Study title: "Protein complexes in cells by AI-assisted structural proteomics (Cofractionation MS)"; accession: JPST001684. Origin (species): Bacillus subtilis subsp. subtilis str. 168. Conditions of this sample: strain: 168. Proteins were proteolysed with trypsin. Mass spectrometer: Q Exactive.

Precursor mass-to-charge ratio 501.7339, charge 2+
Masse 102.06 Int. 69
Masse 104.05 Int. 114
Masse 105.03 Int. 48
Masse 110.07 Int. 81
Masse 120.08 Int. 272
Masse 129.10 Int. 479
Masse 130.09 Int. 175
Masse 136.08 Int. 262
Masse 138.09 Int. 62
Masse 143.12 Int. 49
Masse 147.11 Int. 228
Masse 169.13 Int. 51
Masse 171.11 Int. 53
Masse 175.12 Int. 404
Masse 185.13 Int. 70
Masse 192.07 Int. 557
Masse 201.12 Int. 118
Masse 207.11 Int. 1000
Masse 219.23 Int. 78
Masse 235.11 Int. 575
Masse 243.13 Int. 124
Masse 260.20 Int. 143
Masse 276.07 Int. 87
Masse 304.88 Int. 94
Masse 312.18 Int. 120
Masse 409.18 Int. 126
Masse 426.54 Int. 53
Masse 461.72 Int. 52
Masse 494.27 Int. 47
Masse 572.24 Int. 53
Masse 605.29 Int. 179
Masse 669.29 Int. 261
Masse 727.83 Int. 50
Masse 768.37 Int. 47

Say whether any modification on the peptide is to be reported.
Yes. To report: oxidation on M6.

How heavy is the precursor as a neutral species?
Using (m/z − 1.00728) × 2, the mass is 1001.453 Da.

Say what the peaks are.
147.11,y1
409.18,y3
572.24,y4
669.29,y5
235.11,b2
129.10,y1-H2O
130.09,y1-NH3
605.29,y5-CH4SO
207.11,a2
104.05,imm M
120.08,imm F
136.08,imm Y

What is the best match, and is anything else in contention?
#1 SFVPYM[+15.9949]DK, probability 99%

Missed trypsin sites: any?
No missed sites.

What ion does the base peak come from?
You are looking at a2 at m/z 207.11, which corresponds to the first 2 residues (SF), charge 1+, minus CO.